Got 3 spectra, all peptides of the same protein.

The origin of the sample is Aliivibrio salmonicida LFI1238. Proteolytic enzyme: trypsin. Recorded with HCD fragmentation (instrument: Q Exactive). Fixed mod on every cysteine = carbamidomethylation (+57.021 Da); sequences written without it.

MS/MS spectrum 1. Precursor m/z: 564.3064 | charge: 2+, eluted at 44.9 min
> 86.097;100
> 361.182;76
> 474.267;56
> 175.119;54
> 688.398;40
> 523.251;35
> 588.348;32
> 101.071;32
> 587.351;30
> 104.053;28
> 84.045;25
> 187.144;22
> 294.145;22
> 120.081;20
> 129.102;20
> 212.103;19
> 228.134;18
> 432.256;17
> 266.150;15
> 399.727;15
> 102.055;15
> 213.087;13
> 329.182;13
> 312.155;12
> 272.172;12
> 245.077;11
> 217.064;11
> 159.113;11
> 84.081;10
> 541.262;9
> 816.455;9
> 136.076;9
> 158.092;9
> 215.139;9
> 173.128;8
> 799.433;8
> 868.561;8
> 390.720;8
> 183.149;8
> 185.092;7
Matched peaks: {"175.119": "y1+ +R", "361.182": "y3+ +GE", "474.267": "y4+ +L", "587.351": "y5+ +L", "688.398": "y6+ +T", "816.455": "y7+ +Q", "213.087": "b2+ +[-17.0265]-QT", "312.155": "b3+ +V", "541.262": "b5+ +QT", "158.092": "y1-NH3+", "799.433": "y7-NH3+", "399.727": "y7-H2O++", "294.145": "b3-H2O+", "523.251": "b5-H2O+", "84.045": "a1+", "185.092": "a2+", "187.144": "internal TL-CO", "215.139": "internal TL", "228.134": "internal VQ", "329.182": "internal TVQ", "86.097": "L/I immonium", "101.071": "Q immonium", "102.055": "E immonium"}
Sequences that fit:
1. [-17.0265]-QTVQTLLGER [very strong, 99%]

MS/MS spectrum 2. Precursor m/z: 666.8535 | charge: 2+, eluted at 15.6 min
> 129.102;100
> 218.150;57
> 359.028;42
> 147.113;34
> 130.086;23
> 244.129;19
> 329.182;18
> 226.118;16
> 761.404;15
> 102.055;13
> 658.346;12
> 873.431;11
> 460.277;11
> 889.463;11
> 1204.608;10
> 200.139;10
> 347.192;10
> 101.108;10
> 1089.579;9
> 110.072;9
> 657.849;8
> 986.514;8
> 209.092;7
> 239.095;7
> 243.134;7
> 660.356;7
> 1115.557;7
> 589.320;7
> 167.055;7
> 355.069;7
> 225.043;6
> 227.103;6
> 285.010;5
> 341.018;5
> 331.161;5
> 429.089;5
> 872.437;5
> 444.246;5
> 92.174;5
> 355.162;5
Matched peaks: {"147.113": "y1+ +K", "218.150": "y2+ +A", "347.192": "y3+ +E", "460.277": "y4+ +L", "589.320": "y5+ +E", "660.356": "y6+ +A", "761.404": "y7+ +T", "889.463": "y8+ +Q", "1089.579": "y10+ +SL", "1204.608": "y11+ +D", "244.129": "b2+ +KD", "331.161": "b3+ +S", "444.246": "b4+ +L", "873.431": "b8+", "986.514": "b9+ +L", "1115.557": "b10+ +E", "129.102": "y1-H2O+", "130.086": "y1-NH3+", "200.139": "y2-H2O+", "329.182": "y3-H2O+", "872.437": "y8-NH3+", "226.118": "b2-H2O+", "227.103": "b2-NH3+", "101.108": "a1+", "657.849": "parent-H2O++", "658.346": "parent-NH3++", "243.134": "internal EL", "102.055": "E immonium"}
Sequences that fit:
1. KDSLQTAELEAK [very strong, 99%]

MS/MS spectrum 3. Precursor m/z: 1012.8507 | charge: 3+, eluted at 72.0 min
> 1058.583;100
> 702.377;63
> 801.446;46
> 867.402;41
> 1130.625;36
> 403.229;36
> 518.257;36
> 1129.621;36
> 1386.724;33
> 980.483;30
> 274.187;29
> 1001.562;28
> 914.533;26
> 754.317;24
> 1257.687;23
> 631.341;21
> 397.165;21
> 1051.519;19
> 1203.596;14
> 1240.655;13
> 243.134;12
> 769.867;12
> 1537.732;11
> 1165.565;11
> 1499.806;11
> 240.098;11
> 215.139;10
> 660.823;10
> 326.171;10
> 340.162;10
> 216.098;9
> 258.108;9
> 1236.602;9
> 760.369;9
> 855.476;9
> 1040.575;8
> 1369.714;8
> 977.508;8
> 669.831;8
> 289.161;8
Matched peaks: {"274.187": "y2+ +VR", "403.229": "y3+ +E", "518.257": "y4+ +D", "631.341": "y5+ +L", "702.377": "y6+ +A", "801.446": "y7+ +V", "914.533": "y8+ +L", "1001.562": "y9+ +S", "1058.583": "y10+ +G", "1129.621": "y11+ +A", "1257.687": "y12+ +Q", "1386.724": "y13+ +E", "1499.806": "y14+ +I", "397.165": "b3+ +MQH", "754.317": "b6+ +LDE", "867.402": "b7+ +I", "980.483": "b8+ +I", "1051.519": "b9+ +A", "1165.565": "b10+ +N", "1236.602": "b11+ +A", "1537.732": "b14+ +TAE", "1203.596": "b23++", "1040.575": "y10-H2O+", "1240.655": "y12-NH3+", "760.369": "b14-H2O++", "215.139": "internal EI-CO", "216.098": "internal AGS", "240.098": "internal EQ-H2O", "243.134": "internal EI", "258.108": "internal EQ", "1130.625": "y11+ iso1"}
Sequences that fit:
1. MQHLDEIIANATAEIEQAGSLVALDEVR [very strong, 99%]

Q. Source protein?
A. Phenylalanine--tRNA ligase alpha subunit (pheS, B6EN08).

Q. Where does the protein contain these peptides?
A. MQHLDEIIANATAEIEQAGSLVALDEVR (1-28), QTVQTLLGER (65-74), KDSLQTAELEAK (75-86).

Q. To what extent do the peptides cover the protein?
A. 15% (50 of 327 residues).